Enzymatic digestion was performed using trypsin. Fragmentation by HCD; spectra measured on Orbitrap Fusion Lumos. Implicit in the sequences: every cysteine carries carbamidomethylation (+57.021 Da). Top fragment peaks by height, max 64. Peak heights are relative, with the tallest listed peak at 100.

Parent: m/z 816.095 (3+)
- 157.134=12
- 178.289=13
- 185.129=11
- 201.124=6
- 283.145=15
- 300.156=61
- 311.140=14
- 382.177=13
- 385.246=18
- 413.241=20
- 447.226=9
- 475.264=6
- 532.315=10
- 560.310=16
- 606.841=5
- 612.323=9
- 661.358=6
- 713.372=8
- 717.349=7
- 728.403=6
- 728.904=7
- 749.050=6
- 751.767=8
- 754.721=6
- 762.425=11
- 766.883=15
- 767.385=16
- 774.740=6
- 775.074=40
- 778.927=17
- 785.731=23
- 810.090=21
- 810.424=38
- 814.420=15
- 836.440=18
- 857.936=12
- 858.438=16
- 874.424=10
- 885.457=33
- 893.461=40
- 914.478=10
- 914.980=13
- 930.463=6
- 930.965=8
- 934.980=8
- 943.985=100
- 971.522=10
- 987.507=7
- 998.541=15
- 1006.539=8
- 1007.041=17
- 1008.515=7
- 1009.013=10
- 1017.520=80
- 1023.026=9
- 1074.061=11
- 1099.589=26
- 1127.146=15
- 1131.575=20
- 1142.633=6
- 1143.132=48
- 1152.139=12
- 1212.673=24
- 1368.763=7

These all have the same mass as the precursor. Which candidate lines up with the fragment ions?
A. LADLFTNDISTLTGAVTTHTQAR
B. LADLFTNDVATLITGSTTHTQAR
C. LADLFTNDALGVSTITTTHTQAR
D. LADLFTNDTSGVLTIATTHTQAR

Choice D, LADLFTNDTSGVLTIATTHTQAR.

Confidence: 99%
Fragment ions: y18^2+ at 943.985; y19^2+ at 1017.520; b3 at 300.156; y17^2+ at 893.461; precursor-NH3^3+ at 810.424; y8 at 885.457; y10 at 1099.589; y11 at 1212.673; precursor-H2O^3+ at 810.090; b4 at 413.241; y21^2+ at 1131.575; y16^2+ at 836.440; a4 at 385.246; y15^2+ at 778.927; b5 at 560.310; y9 at 998.541; y7 at 814.420; a2 at 157.134; b2 at 185.129; y20^2+ at 1074.061; a5 at 532.315; y19-NH3^2+ at 1009.013; ADLF internal at 447.226; y5 at 612.323; y6 at 713.372; y18-H2O^2+ at 934.980; y19-H2O^2+ at 1008.515; y14^2+ iso1 at 728.904; y13 at 1368.763; b6 at 661.358; y14^2+ at 728.403; y21^3+ at 754.721; y4 at 475.264; y11^2+ at 606.841